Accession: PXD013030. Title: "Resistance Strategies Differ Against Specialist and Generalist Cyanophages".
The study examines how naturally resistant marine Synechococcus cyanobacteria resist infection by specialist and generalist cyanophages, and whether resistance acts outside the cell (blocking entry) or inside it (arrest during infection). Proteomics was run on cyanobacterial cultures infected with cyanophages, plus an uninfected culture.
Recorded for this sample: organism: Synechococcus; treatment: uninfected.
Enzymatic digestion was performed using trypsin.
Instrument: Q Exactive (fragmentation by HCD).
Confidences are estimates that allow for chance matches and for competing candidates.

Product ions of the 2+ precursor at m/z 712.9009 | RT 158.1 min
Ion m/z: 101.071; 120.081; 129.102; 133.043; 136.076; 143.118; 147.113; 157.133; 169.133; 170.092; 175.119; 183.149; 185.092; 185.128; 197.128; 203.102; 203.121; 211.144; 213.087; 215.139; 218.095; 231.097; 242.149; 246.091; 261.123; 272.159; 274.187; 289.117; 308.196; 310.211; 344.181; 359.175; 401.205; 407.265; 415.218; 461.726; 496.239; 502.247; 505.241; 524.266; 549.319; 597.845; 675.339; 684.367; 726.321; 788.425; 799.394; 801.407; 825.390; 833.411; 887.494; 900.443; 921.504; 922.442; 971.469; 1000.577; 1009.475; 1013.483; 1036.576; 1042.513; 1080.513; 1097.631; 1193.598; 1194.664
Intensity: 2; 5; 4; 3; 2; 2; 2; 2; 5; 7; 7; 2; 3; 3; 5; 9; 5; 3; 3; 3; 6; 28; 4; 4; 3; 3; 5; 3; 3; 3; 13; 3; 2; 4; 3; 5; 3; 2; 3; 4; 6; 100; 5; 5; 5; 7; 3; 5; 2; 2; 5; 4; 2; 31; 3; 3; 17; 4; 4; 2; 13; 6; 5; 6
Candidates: {"MVPPLVISANEVR": 0.99}
Chemical formula: C63H109N17O18S | Calculated monoisotopic mass: 1423.7857 Da | Mass error: +1.1 ppm | Backbone bonds with an ion: 8 of 12 | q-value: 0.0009 | Stretches of unproven order: M1-V2, S8-E11
Peaks accounted for: {"175.12": "y1+", "203.12": "a2+", "272.16": "ISA internal", "274.19": "y2+", "308.20": "PPL internal", "310.21": "PLV internal", "407.27": "VPPL internal", "549.32": "y10++", "597.85": "y11++", "675.34": "y6+", "788.43": "y7+", "887.49": "y8+", "1000.58": "y9+", "1097.63": "y10+"}
Probably mixed in: TELASPVSDFMAR/2 at m/z 712.35, with b2+ 231.10, b3+ 344.18, b4+ 415.22, b5+ 502.25, y4+ 524.27, y6+ 726.32, y7+ 825.39, y8+ 922.44, y9+ 1009.48, y10+ 1080.51, y11+ 1193.60